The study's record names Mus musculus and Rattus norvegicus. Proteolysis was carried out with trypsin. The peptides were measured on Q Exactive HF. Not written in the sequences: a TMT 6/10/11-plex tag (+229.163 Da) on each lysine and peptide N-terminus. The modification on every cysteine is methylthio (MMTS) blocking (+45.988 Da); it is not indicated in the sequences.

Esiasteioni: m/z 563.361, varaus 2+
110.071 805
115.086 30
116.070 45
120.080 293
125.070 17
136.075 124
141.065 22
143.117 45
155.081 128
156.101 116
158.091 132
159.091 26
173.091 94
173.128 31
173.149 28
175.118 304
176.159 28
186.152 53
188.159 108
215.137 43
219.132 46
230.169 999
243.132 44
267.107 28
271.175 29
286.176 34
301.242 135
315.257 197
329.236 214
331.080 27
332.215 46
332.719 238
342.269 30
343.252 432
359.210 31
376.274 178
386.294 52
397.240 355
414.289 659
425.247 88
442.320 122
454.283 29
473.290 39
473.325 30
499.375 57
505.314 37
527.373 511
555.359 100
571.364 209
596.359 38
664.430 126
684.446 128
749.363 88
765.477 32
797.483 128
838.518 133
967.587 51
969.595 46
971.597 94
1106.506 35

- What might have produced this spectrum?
  1. VIELPGIR	0.98

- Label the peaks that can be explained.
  {"y1": 175.118, "y5": 555.359, "y7": 797.483, "b1": 329.236, "b2": 442.320, "b3": 571.364, "b4": 684.446, "b6": 838.518, "y1-NH3": 158.091, "y2-NH3": 271.175, "y4-NH3": 425.247, "a1": 301.242, "cleaved tag": 230.169}

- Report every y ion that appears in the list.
  y1, y5 and y7.

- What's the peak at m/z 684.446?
  What appears at m/z 684.446 is b4, namely the first 4 residues (VIEL), charge 1+.

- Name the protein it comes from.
  Ubiquitin carboxyl-terminal hydrolase 11 (Usp11, Q99K46, Mus musculus), residues 132 to 139 (not unique: other genes encoding it, 1).

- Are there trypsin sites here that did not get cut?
  No missed cleavages.